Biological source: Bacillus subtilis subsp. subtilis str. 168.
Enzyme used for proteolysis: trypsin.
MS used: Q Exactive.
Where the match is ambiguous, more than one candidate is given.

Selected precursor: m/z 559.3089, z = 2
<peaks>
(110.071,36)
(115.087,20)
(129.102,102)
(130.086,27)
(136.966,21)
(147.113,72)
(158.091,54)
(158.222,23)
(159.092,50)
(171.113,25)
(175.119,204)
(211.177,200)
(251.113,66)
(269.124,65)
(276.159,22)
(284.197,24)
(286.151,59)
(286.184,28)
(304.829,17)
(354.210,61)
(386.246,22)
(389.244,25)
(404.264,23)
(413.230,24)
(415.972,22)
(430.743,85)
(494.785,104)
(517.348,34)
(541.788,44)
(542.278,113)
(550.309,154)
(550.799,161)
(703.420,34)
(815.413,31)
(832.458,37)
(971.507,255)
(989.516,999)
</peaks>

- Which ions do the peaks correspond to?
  [(147.113, "y1 +K"), (404.264, "y3 +TR"), (517.348, "y4 +L"), (703.420, "y5 +W"), (832.458, "y6 +E"), (494.785, "y7(2+) +R"), (286.151, "b2 +ER"), (815.413, "b6"), (971.507, "b7 +R"), (129.102, "y1-H2O"), (130.086, "y1-NH3"), (286.184, "y2-NH3"), (386.246, "y3-H2O"), (269.124, "b2-NH3"), (550.309, "p-H2O(2+)"), (550.799, "p-NH3(2+)"), (159.092, "W immonium")]

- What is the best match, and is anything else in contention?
  1) EREWLTRK, firm, 99%

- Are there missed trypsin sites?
  The number of missed sites is 2: after R2 and R7.

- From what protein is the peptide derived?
  2-oxoglutarate dehydrogenase E1 component (odhA, P23129), residues 166 to 173.

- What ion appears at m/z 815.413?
  m/z 815.413 is b6: the first 6 residues (EREWLT), charge 1+.

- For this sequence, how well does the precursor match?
  Compared with the calculated m/z (559.3093), the error amounts to -0.7 ppm.